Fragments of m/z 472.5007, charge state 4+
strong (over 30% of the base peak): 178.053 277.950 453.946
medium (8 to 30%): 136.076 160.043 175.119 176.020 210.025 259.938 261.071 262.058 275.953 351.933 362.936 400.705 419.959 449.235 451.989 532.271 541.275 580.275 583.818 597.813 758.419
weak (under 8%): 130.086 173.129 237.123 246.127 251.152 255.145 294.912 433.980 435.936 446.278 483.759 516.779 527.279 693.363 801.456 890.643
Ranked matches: {"DGRRESVPPSIIMSSQK": 0.90}
Precursor error: +3.0 ppm | Species: Homo sapiens | Stretches of unproven order: D1-V7, P8-S10, S14-K17
Labelled peaks: y1-NH3 at 130.086, b7²⁺ at 400.705, y4 at 449.235, b10-H2O²⁺ at 532.271, b10²⁺ at 541.275, y5 at 580.275, b11²⁺ at 597.813, y6 at 693.363

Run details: The study's record names Homo sapiens and Mus musculus. The digest was prepared with trypsin. Tandem mass spectra were obtained on Q Exactive.